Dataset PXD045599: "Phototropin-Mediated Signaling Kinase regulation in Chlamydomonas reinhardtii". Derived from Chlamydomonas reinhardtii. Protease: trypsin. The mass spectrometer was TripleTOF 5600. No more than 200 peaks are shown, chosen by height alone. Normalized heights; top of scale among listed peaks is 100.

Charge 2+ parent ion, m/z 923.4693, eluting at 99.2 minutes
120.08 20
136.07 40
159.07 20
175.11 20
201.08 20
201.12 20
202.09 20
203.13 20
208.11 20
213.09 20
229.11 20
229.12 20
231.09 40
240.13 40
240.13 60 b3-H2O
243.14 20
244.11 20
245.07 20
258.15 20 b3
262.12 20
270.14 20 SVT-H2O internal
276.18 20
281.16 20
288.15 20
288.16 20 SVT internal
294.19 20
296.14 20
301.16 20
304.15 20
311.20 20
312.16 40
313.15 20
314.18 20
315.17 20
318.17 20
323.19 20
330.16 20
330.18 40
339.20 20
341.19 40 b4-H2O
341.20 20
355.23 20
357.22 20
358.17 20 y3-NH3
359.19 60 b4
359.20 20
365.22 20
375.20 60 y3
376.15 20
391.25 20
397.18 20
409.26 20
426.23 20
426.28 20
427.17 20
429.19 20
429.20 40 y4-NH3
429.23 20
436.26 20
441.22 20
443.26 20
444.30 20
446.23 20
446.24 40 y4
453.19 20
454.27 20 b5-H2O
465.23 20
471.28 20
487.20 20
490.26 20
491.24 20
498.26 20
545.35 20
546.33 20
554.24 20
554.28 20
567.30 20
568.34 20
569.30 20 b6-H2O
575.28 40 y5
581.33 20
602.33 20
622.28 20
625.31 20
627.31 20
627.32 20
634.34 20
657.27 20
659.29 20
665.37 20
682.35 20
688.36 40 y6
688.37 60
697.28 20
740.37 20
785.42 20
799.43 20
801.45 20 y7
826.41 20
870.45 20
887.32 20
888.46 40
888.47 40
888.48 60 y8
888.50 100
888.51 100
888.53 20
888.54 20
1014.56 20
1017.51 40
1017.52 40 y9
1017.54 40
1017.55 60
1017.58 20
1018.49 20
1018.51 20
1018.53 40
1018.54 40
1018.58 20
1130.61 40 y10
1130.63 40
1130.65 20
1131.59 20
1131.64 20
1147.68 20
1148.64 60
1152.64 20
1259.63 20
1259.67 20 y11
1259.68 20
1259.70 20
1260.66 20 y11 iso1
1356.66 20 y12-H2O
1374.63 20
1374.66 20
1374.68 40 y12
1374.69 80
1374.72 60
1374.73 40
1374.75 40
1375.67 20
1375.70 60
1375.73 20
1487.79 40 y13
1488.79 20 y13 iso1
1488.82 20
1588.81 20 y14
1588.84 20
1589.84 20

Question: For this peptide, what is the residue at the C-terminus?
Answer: Arginine, R.

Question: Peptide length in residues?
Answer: 17 amino acid residues.

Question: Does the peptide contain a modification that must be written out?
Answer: No modifications to list.

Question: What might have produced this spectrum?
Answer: {"ASVTLDELESLLEAAER": 0.99}

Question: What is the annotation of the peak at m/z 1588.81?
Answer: Peak m/z 1588.81 -> y14: the last 14 residues (TLDELESLLEAAER), charge 1+.